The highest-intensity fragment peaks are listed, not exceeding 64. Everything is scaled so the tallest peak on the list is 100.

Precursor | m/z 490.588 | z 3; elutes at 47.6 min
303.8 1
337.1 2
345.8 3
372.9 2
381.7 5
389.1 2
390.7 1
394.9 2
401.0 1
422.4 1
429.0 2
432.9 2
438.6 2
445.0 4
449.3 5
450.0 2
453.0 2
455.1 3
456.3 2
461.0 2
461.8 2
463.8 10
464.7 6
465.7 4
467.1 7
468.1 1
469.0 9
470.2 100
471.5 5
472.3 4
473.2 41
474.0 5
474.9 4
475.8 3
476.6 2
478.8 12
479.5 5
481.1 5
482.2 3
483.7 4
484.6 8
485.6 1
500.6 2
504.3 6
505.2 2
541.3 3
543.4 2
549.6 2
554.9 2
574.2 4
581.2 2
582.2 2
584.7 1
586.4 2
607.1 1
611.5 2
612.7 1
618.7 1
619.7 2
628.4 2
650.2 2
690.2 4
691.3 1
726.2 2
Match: [+57.0215]-LGHLQSSWDTLR [very weak, 25%]; else LGH[+57.0215]LQSSWDTLR [very weak, 10%]; else something else [moderate, 65%]
Matched peaks (best match): 504.3 [y4] | 690.2 [y5] | 484.6 [parent-H2O 3+] | 505.2 [y4 iso1] | 691.3 [y5 iso1]

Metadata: The protease used was trypsin. The experiment used CID for fragmentation. The fragment scans are low resolution (about ±0.5 m/z).